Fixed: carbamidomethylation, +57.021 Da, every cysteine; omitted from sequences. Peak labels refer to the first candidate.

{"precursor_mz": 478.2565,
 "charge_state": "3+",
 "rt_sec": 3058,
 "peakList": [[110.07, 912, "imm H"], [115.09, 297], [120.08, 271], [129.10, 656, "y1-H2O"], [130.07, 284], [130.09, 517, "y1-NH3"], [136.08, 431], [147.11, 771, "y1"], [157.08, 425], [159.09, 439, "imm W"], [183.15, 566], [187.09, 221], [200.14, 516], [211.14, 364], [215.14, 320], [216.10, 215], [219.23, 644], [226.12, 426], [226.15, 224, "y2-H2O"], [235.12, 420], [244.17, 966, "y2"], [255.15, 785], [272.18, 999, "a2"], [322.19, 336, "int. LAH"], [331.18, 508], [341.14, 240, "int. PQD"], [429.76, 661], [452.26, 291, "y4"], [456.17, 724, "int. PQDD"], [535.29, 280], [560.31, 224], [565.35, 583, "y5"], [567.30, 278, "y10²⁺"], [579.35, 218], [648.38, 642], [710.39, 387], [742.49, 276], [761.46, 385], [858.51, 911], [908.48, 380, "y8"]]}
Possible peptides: {"WLPQDDILAHPK": "99%"}
Mods: none; Chemical formula: C67H101N17O18; Calculated monoisotopic mass: 1431.7510 Da; Mass error: -2.4 ppm; Intensity explained: 44%; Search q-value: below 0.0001; Protein match: RE03785p (Ugt37D1, Q8SZD9); Species: Drosophila melanogaster; Measured neutral mass: 1431.748 Da; Residues the ladder does not order: W1-L2, P3-Q4, D5-I7, A9-H10

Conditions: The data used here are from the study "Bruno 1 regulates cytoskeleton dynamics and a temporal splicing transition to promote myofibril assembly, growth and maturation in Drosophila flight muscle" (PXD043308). The origin of the sample is Drosophila melanogaster. Sample conditions: material: flight muscle. The peptides come from proteins digested with trypsin. These are HCD spectra acquired on Q Exactive HF.